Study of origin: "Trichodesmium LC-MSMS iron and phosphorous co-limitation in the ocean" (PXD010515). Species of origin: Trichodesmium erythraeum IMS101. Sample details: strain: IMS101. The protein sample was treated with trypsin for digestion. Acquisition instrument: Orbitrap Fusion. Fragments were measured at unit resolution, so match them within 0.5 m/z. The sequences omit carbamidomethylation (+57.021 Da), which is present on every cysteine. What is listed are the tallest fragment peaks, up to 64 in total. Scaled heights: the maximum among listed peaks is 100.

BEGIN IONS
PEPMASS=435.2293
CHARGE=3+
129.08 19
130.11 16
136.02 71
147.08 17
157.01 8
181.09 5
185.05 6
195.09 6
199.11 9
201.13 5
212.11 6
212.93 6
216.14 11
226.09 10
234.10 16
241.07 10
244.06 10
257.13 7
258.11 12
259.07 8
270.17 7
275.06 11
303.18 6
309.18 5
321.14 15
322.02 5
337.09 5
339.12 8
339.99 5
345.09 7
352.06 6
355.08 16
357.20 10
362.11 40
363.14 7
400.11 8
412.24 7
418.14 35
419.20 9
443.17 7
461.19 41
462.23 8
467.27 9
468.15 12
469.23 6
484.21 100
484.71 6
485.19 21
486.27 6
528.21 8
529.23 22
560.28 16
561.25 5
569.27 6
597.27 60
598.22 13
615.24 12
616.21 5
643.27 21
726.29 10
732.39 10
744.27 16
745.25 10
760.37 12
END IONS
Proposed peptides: {"KDLEEEVVSQK": 0.99}
Mass error: -0.5 ppm; Cleavages seen: 8 of 10; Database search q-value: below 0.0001; Protein's organism: Trichodesmium erythraeum; Observed mass: 1302.666 Da; Stretches of unproven order: K1-D2
Explained peaks: 597.27 b5-H2O+, 461.19 y4+, 362.11 y3+, 129.08 y1-H2O+, 147.08 y1+, 560.28 y5+, 744.27 b6+, 598.22 b5-H2O+ isotope, 615.24 b5+, 468.15 b4-H2O+, 258.11 y2-NH3+, 275.06 y2+, 216.14 a2+, 726.29 b6-H2O+, 244.06 b2+, 357.20 b3+, 745.25 b6+ isotope, 226.09 b2-H2O+, 462.23 y4+ isotope, 339.12 b3-H2O+, 363.14 y3+ isotope, 257.13 y2-H2O+, 443.17 y4-H2O+, 561.25 y5+ isotope, 616.21 b5+ isotope